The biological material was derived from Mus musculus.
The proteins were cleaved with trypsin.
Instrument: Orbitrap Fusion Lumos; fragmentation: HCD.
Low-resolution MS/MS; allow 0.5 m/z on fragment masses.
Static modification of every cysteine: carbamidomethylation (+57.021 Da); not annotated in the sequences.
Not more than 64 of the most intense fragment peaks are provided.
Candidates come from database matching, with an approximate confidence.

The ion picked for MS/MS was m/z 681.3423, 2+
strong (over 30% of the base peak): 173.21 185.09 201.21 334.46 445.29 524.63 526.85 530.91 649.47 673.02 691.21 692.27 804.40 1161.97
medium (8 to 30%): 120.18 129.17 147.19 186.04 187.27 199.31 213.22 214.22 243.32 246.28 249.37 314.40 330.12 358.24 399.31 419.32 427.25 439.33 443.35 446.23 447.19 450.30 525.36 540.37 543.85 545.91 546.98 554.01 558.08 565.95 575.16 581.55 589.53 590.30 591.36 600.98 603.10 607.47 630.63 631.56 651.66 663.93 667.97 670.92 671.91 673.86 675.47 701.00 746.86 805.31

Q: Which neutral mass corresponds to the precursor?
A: Subtract 1.00728 from the m/z and multiply the result by 2: 1360.670 Da.

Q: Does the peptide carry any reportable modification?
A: None to report.

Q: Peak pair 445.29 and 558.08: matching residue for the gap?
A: The observed gap, 112.79, agrees with the residue mass of leucine or isoleucine (L/I), 113.08.

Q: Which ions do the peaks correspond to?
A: y1 (147.19), y2 (246.28), y5 (590.30), y6 (691.21), y7 (804.40), y10(2+) (581.55), b2 (201.21), b3 (330.12), b4 (445.29), b5 (558.08), y1-18 (129.17), b4-18 (427.25), b5-18 (540.37), a2 (173.21), b4 isotope (446.23), y7 isotope (805.31)

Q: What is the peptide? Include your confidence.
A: SLEDILTNDDVK
Conf.: 99%

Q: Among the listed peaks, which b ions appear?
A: b2, b3, b4 and b5.